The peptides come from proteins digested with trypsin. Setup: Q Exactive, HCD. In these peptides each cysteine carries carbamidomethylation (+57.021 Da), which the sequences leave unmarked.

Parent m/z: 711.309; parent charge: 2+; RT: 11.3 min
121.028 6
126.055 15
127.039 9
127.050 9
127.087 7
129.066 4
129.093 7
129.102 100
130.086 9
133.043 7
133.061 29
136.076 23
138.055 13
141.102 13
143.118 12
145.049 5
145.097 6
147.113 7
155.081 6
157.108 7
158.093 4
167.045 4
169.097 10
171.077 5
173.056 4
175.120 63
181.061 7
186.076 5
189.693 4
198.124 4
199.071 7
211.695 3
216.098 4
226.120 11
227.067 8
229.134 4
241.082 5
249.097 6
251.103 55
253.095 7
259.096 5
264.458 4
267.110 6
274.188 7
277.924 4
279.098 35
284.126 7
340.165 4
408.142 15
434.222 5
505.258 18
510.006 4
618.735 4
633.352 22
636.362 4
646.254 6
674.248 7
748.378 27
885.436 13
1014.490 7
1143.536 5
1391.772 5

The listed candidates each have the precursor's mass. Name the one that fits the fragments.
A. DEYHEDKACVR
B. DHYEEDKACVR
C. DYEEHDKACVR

C; DYEEHDKACVR.

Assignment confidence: very high, 99%
Fragment assignments: 133.043 (Imm-C(cam)), 136.076 (Imm-Y), 157.108 (y1-H2O), 158.093 (y1-NH3), 175.120 (y1), 241.082 (int EE-H2O), 249.097 (int EH-H2O), 251.103 (a2), 253.095 (int HD), 259.096 (int EE), 267.110 (int EH), 274.188 (y2), 279.098 (b2), 408.142 (b3), 434.222 (y3), 505.258 (y4), 633.352 (y5), 674.248 (b5), 748.378 (y6), 885.436 (y7), 1014.490 (y8), 1143.536 (y9)